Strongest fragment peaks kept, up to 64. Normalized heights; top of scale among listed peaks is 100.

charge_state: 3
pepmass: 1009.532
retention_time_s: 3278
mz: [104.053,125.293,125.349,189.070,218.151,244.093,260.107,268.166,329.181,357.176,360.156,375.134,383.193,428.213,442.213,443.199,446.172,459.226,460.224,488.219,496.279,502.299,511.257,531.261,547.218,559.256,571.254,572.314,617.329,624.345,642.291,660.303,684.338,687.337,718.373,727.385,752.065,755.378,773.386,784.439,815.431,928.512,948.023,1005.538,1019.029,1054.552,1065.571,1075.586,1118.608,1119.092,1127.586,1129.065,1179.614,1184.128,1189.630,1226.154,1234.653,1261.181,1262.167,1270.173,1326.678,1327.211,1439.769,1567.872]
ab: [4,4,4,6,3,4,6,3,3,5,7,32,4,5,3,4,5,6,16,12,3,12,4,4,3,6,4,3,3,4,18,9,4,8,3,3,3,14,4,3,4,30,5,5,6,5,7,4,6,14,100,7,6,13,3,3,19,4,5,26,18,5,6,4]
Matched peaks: Imm-M = 104.053 | b2 = 189.070 | y2 = 218.151 | internal-GAD = 244.093 | b3 = 260.107 | internal-GADI = 357.176 | internal-PFD = 360.156 | b4 = 375.134 | internal-PFDV = 459.226 | a5 = 460.224 | b5 = 488.219 | y5 = 502.299 | a6 = 531.261 | b6 = 559.256 | y6 = 617.329 | b7-H2O = 642.291 | b7 = 660.303 | internal-PFDVLD = 687.337 | y7 = 718.373 | b8-H2O = 755.378 | b8 = 773.386 | y14++ = 784.439 | y9 = 928.512 | y17++ = 948.023 | y18++ = 1005.538 | y10 = 1065.571 | y20-NH3++ = 1119.092 | y11 = 1179.614 | y22-NH3++ = 1226.154 | y23-H2O++ = 1261.181 | y23++ = 1270.173 | y12 = 1326.678 | y13 = 1439.769 | y14 = 1567.872
Proposed sequence: MGADIATIPFDVLDKLFNHPLTDNGIAK
Probability correct: 50%
Alternative assignments: MGADIATIPFDVIDKLFNHPLTDNGIAK (50%)
These differ only by I and L, which have the same mass.
Observed mass: 3025.574 Da

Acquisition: Organisms in this study: Nitratidesulfovibrio vulgaris str. Hildenborough and Methanococcus maripaludis S2. Protease: trypsin. Spectra were acquired by HCD fragmentation; the instrument was Orbitrap Exploris 480.